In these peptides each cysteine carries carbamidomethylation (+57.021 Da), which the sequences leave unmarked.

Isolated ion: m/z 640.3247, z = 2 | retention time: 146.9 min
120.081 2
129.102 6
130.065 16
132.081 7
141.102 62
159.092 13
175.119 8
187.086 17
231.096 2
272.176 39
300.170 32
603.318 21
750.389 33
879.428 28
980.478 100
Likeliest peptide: LWTEFSNNIR (99%)
Mods: none
Molecular formula: C58H86N16O17
Monoisotopic mass: 1278.6357 Da
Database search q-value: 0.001
Species: Pseudomonas putida
Peak annotations: F immonium at 120.081 | W immonium at 159.092 | y1 at 175.119 | internal-TE at 231.096 | a2 at 272.176 | b2 at 300.170 | y5 at 603.318 | y6 at 750.389 | y7 at 879.428 | y8 at 980.478

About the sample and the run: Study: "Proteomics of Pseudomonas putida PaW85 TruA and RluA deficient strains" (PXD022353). The sample originates from Pseudomonas putida KT2440. Experimental condition: strain: PaW85 (KT2440 isogenic); material: whole cells; genotype: wild type; medium: M9 glucose + casamino acids; time: mid-log phase. Digest: trypsin. Instrument = LTQ Orbitrap XL.